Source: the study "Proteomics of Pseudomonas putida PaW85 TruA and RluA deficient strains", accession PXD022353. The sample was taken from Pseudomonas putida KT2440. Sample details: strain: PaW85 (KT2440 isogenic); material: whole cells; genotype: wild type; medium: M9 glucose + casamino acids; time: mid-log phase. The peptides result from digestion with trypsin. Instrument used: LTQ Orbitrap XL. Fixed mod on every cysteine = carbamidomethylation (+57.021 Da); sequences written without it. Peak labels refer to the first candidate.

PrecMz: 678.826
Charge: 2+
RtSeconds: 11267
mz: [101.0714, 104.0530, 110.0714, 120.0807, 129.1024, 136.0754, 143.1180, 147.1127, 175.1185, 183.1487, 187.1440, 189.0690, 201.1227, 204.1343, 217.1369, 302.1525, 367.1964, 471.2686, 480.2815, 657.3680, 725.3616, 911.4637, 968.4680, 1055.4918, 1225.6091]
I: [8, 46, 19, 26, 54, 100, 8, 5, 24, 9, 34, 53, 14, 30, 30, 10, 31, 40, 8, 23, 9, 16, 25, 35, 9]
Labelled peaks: 136.0754 is Y immonium, 129.1024 is y1-18, 189.0690 is b2, 104.0530 is M immonium, 1055.4918 is y9, 367.1964 is y3, 204.1343 is y2, 968.4680 is y8, 201.1227 is int LS, 302.1525 is b3, 1225.6091 is y11, 725.3616 is y6, 480.2815 is y4, 147.1127 is y1
What it could be:
  MGLSGWNMLYGK (prob. 0.99)
Formula: C61H93N15O16S2 | Matched intensity: 64% | Backbone bonds with an ion: 9 of 11 | From protein: Cytochrome c family protein (PP_4232, Q88F66) | Location: 148-159 | Taxon: Pseudomonas putida | Precursor neutral mass: 1355.637 Da | Order taken from the database: G5-W6, N7-M8